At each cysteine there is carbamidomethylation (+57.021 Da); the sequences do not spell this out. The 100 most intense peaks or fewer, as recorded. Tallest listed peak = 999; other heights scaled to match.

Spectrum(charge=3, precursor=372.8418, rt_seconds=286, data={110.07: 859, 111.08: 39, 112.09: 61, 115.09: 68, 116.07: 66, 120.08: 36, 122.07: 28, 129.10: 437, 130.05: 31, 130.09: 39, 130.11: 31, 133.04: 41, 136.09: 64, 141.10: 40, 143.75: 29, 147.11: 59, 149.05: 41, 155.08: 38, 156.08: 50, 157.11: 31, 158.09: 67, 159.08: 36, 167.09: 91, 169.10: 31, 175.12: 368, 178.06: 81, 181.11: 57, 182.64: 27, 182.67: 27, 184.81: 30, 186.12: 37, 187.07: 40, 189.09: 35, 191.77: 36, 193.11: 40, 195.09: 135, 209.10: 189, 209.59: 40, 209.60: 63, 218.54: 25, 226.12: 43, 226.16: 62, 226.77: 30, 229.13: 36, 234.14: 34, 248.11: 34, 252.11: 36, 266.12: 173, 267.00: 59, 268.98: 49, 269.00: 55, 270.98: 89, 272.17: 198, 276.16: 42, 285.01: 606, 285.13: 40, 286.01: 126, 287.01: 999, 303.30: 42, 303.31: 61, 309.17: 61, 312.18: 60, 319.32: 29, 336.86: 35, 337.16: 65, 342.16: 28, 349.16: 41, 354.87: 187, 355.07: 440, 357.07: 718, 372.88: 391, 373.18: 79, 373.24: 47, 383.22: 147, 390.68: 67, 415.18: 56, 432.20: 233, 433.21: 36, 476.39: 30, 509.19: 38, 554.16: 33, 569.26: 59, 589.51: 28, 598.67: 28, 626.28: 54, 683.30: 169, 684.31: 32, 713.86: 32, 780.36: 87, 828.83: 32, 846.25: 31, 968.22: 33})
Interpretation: AGHAPGGHCPR
Est. probability: 99%
PTMs: only the fixed ones
Theoretical neutral mass: 1115.5043 Da
Error: -0.6 ppm
Matched intensity: 31%
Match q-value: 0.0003
Precursor neutral mass: 1115.504 Da
Order not fixed by the main ion series: G2-H3
Ions assigned:
  175.12 y1
  272.17 y2
  432.20 y3
  569.26 y4
  285.13 y4(2+)
  626.28 y5
  683.30 y6
  342.16 y6(2+)
  780.36 y7
  390.68 y7(2+)
  349.16 y10(3+)
  266.12 b3
  337.16 b4
  157.11 y1-H2O
  158.09 y1-NH3
  415.18 y3-NH3
  248.11 b3-H2O
  309.17 a4
  226.12 int APG
  252.11 int GGH
  509.19 int PGGHC
  110.07 immonium H
  112.09 immonium R-NH3
  133.04 immonium C(cam)
  111.08 immonium H isotope
  433.21 y3 isotope
  684.31 y6 isotope

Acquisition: Organism(s): Mus musculus. The sample: strain: C57BL/6J; material: isolated lung alveolar type 2 cells; genotype: wild type (WT/CreERT). enzyme=trypsin. Setup: Q Exactive HF, HCD.